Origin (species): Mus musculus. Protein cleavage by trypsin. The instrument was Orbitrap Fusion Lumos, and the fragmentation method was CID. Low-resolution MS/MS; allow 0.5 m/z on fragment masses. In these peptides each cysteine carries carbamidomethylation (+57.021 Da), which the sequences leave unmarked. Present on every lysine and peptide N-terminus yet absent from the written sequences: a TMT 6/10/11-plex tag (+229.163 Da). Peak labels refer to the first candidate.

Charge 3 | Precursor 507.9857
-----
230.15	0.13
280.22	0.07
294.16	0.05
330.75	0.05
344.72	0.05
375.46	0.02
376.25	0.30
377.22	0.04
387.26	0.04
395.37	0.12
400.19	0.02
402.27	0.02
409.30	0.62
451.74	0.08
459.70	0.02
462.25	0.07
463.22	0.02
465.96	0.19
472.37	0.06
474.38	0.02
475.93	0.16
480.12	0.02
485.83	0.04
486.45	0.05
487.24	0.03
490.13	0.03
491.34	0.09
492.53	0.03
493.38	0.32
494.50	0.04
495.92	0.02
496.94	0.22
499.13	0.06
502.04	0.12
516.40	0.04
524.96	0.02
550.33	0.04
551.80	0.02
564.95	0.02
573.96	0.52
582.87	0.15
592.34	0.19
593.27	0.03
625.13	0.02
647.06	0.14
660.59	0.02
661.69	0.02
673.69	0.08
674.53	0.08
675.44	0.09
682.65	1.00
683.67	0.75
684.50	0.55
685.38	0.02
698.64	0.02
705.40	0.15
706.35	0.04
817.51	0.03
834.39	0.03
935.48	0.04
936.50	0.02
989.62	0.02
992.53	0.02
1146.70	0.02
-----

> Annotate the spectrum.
{"376.25": "y1", "491.34": "y2", "592.34": "y3", "705.40": "y4", "834.39": "y5", "935.48": "y6", "294.16": "b1^2", "817.51": "b3", "409.30": "b3^2", "465.96": "b4^2", "516.40": "b5^2", "1146.70": "b6", "573.96": "b6^2", "660.59": "a2", "502.04": "p-H2O^3", "377.22": "y1 iso1", "492.53": "y2 iso1", "593.27": "y3 iso1", "706.35": "y4 iso1", "936.50": "y6 iso1"}

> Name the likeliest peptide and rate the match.
KTEITDK (90%); else SQFLLLTNK (5%)

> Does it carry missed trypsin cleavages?
1 left uncut: after K1.